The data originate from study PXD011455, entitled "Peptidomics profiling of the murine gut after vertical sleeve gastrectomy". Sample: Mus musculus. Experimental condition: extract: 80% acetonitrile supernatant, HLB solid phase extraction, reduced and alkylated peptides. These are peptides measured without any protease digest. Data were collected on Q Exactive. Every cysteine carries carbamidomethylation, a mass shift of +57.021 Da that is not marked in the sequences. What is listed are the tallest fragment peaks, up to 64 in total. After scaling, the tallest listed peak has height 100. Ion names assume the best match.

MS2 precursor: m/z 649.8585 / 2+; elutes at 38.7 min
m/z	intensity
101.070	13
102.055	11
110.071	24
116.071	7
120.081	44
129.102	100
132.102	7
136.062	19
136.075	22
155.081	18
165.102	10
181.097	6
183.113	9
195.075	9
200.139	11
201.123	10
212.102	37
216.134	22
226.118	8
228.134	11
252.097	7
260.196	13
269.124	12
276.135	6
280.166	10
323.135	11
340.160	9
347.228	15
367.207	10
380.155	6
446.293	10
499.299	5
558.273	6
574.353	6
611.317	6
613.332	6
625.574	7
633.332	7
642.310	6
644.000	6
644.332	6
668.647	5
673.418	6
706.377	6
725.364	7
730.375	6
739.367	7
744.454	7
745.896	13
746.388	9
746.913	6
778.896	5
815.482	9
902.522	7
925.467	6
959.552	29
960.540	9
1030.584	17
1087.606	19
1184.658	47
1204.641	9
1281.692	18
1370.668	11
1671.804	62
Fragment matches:
132.102 → y(1)
260.196 → y(2)
347.228 → y(3)
446.293 → y(4)
574.353 → y(5)
673.418 → y(6)
744.454 → y(7)
902.522 → y(9)
959.552 → y(10)
1030.584 → y(11)
1087.606 → y(12)
1184.658 → y(13)
212.102 → b(2)
269.124 → b(3)
340.160 → b(4)
725.364 → b(9)
195.075 → b(2)-NH3
252.097 → b(3)-NH3
323.135 → b(4)-NH3
380.155 → b(5)-NH3
226.118 → PGA internal
101.070 → immonium Q
Proposed sequence: NPGAGSAAVQVSKL
Est. probability: 0.99
Other contenders: none close
Calculated mass: 1297.6990 Da; Error: +2.6 ppm; Cleavages seen: 12 of 13; Protein match: Chymotrypsin-like elastase family member 2A (Cela2a, P05208); Residues: 94-107